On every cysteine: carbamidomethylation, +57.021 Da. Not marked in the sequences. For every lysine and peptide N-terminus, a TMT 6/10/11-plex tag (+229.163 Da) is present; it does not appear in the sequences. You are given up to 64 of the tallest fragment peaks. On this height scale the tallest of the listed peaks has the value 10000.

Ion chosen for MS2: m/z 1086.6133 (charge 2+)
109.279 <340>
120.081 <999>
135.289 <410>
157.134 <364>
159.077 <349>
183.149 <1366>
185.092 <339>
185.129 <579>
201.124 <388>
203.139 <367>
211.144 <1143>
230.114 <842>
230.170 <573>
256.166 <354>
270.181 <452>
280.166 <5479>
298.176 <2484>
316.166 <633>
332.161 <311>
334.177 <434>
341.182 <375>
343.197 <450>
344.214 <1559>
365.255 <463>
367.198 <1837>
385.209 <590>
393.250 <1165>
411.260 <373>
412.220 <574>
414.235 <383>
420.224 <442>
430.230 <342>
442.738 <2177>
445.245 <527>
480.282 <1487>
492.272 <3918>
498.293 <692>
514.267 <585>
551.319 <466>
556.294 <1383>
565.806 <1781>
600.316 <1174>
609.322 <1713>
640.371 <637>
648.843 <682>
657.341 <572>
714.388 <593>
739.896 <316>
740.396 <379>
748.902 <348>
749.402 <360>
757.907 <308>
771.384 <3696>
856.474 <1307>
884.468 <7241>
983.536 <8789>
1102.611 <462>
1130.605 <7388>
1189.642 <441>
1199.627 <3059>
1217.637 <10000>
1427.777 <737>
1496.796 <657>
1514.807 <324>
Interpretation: NPDTNIVFSPLSISAALAL - weak, 50%; NPDTNIVFSPLSISAALAI - weak, 50%
The sequence fits with Ile and with Leu.
Measured neutral mass: 2171.212 Da
Matched peaks (best match):
ion	m/z
imm. F	120.081
int. SA	159.077
int. PL-CO	183.149
int. SP	185.092
y2-H2O	185.129
int. LS	201.124
y2	203.139
int. PL	211.144
int. SAA	230.114
tag ion	230.170
int. AAL	256.166
int. SPL-H2O	280.166
int. SPL	298.176
int. VFS-H2O	316.166
int. FSP	332.161
int. VFS	334.177
int. ISAA	343.197
b1	344.214
int. SPLS	385.209
int. PLSI	411.260
int. FSPL	445.245
int. PLSIS	498.293
b3	556.294
b4	657.341
b5	771.384
a6	856.474
b6	884.468
b7	983.536
a8	1102.611
b8	1130.605
a9	1189.642
b9-H2O	1199.627
b9	1217.637
b11	1427.777
b12-H2O	1496.796
b12	1514.807

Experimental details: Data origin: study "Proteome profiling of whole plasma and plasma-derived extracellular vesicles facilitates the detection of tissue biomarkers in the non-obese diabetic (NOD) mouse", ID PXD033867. The sample analysed here came from Mus musculus. Sample conditions: strain: NOD; fraction: HiRIEF fraction 02. The proteins had been digested by trypsin. The mass spectrometer used was Q Exactive HF, with HCD as the fragmentation method.